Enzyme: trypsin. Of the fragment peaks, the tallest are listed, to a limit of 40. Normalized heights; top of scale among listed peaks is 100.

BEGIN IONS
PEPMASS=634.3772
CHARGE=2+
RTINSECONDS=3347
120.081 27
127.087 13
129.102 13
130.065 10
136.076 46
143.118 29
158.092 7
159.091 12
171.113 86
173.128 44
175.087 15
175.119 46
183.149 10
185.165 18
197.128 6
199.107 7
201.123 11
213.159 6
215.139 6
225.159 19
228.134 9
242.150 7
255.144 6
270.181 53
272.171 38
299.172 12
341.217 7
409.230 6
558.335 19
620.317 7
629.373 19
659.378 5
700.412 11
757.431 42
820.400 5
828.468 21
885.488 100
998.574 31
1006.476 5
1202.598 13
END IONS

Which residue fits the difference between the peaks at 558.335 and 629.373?
Peak-to-peak difference 71.038; matches alanine (A), residue mass 71.037.

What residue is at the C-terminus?
R (arginine).

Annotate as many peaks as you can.
mz,ion
175.119,y1
558.335,y6
629.373,y7
700.412,y8
757.431,y9
828.468,y10
885.488,y11
998.574,y12
171.113,b2
270.181,b3
158.092,y1-NH3
143.118,a2
185.165,internal VI-CO
213.159,internal VI
242.150,internal IGA
299.172,internal IGAG
341.217,internal AVIG

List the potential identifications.
VAVIGAGAAGLAAAR
ID confidence: confident
Close rivals: none found

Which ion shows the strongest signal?
The signal at m/z 885.488 corresponds to y11, namely the last 11 residues (GAGAAGLAAAR), charge 1+.

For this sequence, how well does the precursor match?
The m/z should be 634.3777 in theory, so the error is -0.8 ppm.

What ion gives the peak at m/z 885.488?
m/z: 885.488 | Ion: y11 | Description: the last 11 residues (GAGAAGLAAAR), charge 1+

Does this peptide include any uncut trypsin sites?
None present.